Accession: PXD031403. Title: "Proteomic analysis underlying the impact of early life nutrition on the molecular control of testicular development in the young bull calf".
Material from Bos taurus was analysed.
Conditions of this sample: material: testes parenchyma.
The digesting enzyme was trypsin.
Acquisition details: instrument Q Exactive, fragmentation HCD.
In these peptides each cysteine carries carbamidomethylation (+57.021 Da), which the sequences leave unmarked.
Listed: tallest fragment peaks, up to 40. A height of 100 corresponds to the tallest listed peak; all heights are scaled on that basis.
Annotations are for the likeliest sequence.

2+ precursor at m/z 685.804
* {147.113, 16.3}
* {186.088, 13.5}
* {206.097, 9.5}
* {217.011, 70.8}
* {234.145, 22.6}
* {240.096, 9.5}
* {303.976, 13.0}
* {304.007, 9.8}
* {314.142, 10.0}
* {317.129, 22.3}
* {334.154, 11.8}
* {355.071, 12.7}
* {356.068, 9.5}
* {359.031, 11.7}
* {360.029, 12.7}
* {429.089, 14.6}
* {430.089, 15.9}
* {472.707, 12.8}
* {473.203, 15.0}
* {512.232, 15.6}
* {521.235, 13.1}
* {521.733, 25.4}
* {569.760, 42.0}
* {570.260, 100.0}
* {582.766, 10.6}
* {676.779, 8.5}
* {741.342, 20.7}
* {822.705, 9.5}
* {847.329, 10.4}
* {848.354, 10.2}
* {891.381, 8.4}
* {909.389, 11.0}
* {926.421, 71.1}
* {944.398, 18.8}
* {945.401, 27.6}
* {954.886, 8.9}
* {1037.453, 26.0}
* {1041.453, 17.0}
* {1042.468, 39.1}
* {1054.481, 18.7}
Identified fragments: 147.11 is y1 | 234.15 is y2 | 317.13 is b3 | 512.23 is y4 | 582.77 is y10-18^2 | 741.34 is y6 | 909.39 is y8-17 | 926.42 is y8 | 1037.45 is y9-17 | 1054.48 is y9
Best candidate: MGQQGQTQDYSK
Reliability: 99%
Elemental formula: C55H87N17O22S | Matched intensity: 28% | Bonds covered: 6 of 11 | Protein match: Far upstream element binding protein 1 (FUBP1, A0ABI0P252) | Protein positions: 593-604